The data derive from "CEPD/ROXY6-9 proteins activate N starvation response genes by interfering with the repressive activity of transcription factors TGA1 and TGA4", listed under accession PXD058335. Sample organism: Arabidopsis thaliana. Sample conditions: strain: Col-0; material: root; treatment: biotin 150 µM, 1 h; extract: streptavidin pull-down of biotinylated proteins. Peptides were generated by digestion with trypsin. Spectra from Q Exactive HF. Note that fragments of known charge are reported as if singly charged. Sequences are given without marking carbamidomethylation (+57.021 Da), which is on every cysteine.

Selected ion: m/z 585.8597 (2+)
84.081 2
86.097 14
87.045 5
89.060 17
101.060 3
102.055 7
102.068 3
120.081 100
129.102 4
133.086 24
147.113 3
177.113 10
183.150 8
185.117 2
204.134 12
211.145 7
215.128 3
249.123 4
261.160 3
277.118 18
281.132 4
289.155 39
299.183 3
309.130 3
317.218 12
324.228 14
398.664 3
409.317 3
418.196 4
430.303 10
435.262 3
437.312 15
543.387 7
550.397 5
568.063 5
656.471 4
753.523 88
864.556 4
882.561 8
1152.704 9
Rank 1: (fo)-IFEPILLLGK
P(correct): 0.80
Measured neutral mass: 1169.705 Da
Fragment assignments:
m/z 84.081: imm K-NH3
m/z 86.097: imm L/I
m/z 102.055: imm E
m/z 120.081: imm F
m/z 129.102: y1-H2O
m/z 147.113: y1
m/z 183.150: int PI-CO
m/z 204.134: y2
m/z 211.145: int PI
m/z 249.123: int FE-CO
m/z 261.160: a2
m/z 277.118: int FE
m/z 289.155: b2
m/z 317.218: y3
m/z 324.228: int PIL
m/z 418.196: b3
m/z 430.303: y4
m/z 437.312: int PILL
m/z 543.387: y5
m/z 550.397: int PILLL
m/z 656.471: y6
m/z 753.523: y7
m/z 864.556: y8-H2O
m/z 882.561: y8